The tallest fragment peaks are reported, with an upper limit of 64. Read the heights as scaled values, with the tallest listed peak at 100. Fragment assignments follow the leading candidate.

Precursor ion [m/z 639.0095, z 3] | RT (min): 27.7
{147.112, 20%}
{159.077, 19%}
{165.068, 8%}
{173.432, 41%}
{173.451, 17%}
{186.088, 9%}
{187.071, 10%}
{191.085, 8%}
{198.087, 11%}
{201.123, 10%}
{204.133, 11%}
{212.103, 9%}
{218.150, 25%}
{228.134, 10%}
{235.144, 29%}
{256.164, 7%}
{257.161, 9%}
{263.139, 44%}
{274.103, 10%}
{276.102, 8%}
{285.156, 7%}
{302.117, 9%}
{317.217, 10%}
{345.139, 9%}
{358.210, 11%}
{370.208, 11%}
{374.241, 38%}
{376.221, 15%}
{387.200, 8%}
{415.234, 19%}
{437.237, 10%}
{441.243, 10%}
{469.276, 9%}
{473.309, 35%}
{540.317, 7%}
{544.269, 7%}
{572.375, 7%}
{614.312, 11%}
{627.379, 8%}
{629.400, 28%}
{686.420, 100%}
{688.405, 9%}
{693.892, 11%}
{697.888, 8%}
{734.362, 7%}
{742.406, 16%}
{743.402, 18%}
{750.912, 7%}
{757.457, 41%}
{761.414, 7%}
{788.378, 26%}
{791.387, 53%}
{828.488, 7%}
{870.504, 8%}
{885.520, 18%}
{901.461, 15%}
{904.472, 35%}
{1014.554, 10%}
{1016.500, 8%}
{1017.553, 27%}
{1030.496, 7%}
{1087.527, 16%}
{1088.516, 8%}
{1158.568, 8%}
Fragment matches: y1 (147.112), b2 (159.077), internal-AGG (186.088), internal-GE (187.071), b3-H2O (198.087), y2-NH3 (201.123), y2 (218.150), internal-GVA (228.134), internal-GVV (256.164), internal-SGE (274.103), internal-AGGV (285.156), y3 (317.217), b4 (345.139), y4 (374.241), y5 (473.309), b11 2+ (544.269), y6 (572.375), y7 (629.400), y8 (686.420), y9 (757.457), b8 (788.378), b18-NH3 2+ (791.387), y10 (828.488), y11 (885.520), b9 (901.461), y12 (1014.554), b10 (1030.496), b11 (1087.527), b12 (1158.568)
What it could be:
  ASGESIKDIEGAAGGVVGVAK | high
PTMs: none
Chemical formula: C81H139N23O30
Matched intensity: 55%
Bond coverage: 15 of 20
Organism: Clostridioides difficile
Residues whose order the peaks leave open: A1-S2, G3-E4, S5-D8

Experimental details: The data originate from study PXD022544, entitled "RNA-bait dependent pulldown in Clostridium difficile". Organism of origin: Clostridioides difficile 630. RNA-binding proteins of Clostridium difficile strain 630 were captured from cell lysate with biotinylated bait RNAs on streptavidin beads and identified by mass spectrometry. Sample conditions: strain: 630; material: cell lysate; extract: RNA-bait pull-down eluate (streptavidin beads). The digest was prepared with trypsin. How were the spectra acquired? On Orbitrap Fusion, using HCD.